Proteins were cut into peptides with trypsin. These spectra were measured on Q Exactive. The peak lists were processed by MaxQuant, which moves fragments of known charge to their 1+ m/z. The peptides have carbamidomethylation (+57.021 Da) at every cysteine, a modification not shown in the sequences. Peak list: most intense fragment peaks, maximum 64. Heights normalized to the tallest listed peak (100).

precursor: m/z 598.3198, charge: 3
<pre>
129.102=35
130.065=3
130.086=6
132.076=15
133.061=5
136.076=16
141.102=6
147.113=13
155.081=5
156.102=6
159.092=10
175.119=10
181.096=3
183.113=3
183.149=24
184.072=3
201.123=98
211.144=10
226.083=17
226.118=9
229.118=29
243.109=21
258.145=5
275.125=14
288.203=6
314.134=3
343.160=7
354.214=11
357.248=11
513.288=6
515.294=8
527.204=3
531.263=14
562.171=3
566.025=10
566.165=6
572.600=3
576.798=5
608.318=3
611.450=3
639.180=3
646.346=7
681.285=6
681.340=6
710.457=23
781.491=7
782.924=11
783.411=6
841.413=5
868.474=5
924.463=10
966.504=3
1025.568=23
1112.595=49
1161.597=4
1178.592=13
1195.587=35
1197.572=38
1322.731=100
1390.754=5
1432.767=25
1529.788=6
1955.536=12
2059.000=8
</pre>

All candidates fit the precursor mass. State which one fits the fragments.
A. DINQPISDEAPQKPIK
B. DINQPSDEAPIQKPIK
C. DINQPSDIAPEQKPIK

Option A. Matched fragment ions of the b and y series: 11 for A, 6 for B and 6 for C.

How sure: firm, 99%
Peak assignments: y12+ 1322.731; a2+ 201.123; y10+ 1112.595; y1-H2O+ 129.102; b2+ 229.118; y13-H2O+ 1432.767; internal PI-CO 183.149; y6+ 710.457; y9+ 1025.568; internal NQ 243.109; y1+ 147.113; y3+ 357.248; y14++ 782.924; internal PQK 354.214; internal PI 211.144; internal QP 226.118; y7+ 781.491; b3+ 343.160; y1-NH3+ 130.086; y9++ 513.288